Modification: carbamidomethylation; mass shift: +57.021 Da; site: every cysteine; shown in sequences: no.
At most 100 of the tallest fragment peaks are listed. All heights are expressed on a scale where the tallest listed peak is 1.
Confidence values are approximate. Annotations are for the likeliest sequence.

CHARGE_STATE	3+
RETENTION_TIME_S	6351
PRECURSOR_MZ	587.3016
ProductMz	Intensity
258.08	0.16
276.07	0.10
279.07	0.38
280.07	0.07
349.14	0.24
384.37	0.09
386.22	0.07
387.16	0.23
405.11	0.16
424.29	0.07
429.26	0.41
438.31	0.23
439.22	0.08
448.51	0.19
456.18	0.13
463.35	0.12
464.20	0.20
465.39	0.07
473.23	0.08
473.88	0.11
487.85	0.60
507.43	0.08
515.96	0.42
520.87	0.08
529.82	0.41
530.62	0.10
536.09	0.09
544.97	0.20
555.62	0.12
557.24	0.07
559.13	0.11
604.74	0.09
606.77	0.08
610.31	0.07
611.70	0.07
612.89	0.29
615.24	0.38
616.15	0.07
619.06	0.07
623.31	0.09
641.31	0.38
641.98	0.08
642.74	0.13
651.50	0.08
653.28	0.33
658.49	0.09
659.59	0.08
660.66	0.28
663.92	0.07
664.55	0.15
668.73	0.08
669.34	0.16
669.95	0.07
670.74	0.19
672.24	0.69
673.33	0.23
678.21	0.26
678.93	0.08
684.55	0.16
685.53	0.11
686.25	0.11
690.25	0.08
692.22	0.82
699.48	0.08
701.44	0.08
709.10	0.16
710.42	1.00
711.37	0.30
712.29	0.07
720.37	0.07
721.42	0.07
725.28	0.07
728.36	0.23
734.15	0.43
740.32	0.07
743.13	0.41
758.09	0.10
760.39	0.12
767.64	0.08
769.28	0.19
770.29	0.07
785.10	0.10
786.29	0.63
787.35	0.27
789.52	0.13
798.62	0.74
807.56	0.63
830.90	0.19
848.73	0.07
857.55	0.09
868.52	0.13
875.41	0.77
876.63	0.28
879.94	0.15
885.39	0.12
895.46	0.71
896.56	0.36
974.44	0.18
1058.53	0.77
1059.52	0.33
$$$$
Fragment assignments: 276.07: y2 +EQ, 405.11: y3 +E, 615.24: y5 +PI, 672.24: y6 +G, 786.29: y7 +N, 885.39: y8 +V, 258.08: b3 +DAA, 386.22: b4 +K, 641.31: b7 +ALA, 728.36: b8 +S, 875.41: b9 +F, 438.31: b9++, 974.44: b10 +V, 487.85: b10++, 544.97: b11++ +N, 743.13: b15++, 807.56: b16++ +E, 769.28: y7-NH3, 623.31: b7-H2O, 612.89: b13-H2O++, 669.34: b14-H2O++, 616.15: y5 M+1, 673.33: y6 M+1, 770.29: y7-NH3 M+1
Best match: DAAKALASFVNGPIEEQ
Probability correct: 99%
Share of listed intensity explained: 33% | Protein: Elongation factor 3 (tef3, O94489) | Organism: Schizosaccharomyces pombe | Observed mass: 1758.883 Da | Residues whose order the peaks leave open: D1-A3, A5-A7, P13-I14

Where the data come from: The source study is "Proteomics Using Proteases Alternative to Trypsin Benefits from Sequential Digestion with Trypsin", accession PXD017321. Species sampled: Schizosaccharomyces pombe OY26. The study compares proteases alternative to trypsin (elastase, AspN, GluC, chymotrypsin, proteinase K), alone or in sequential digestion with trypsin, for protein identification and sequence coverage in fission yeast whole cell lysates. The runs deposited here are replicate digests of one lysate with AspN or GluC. Digest: Asp-N. Instrument: LTQ Orbitrap Elite; fragmentation: CID. Expect fragment mass errors of up to 0.5 m/z.